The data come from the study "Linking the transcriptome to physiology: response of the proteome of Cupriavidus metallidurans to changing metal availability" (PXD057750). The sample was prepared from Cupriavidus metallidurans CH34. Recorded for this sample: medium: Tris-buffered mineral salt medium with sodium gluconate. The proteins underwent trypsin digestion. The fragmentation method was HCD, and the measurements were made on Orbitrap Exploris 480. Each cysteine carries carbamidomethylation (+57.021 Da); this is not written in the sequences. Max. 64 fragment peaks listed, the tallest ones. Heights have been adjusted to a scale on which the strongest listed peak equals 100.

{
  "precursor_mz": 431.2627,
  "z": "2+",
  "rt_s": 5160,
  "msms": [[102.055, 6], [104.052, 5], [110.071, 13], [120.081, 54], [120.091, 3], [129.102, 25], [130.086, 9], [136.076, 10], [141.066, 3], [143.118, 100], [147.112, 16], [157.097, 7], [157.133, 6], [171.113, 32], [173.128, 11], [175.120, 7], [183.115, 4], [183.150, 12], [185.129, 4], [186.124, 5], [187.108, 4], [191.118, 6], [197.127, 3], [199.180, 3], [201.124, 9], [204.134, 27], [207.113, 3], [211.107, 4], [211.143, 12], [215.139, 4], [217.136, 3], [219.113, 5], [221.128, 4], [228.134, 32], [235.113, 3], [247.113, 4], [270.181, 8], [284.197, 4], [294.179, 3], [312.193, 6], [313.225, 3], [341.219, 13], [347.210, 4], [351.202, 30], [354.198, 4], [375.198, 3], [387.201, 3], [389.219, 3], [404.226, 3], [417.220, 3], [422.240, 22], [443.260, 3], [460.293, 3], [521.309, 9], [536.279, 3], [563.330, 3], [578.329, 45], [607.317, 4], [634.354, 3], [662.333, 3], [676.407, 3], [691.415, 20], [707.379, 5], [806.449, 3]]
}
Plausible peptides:
  GLLGVAFGK (confidence 0.99)
Modified residues: none
Molecular formula: C41H68N10O10
Share of listed intensity explained: 71%
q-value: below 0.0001
Source protein: phosphoglycolate phosphatase (gph, Q1LQI0)
Position in protein: 53-61
Protein's organism: Cupriavidus metallidurans
Neutral mass: 860.511 Da
Order not shown by the fragments: G1-L2
Annotated peaks: 143.118 a(2), 120.081 immonium F, 578.329 y(6), 228.134 int(GVA), 171.113 b(2), 351.202 y(3), 204.134 y(2), 129.102 y(1)-H2O, 422.240 y(4), 691.415 y(7), 147.112 y(1), 341.219 b(4), 130.086 y(1)-NH3, 521.309 y(5), 270.181 int(LGV), 157.097 int(GV), 191.118 int(AF-CO), 186.124 y(2)-H2O, 219.113 int(AF), 187.108 y(2)-NH3, 284.197 b(3), 313.225 a(4), 404.226 y(4)-H2O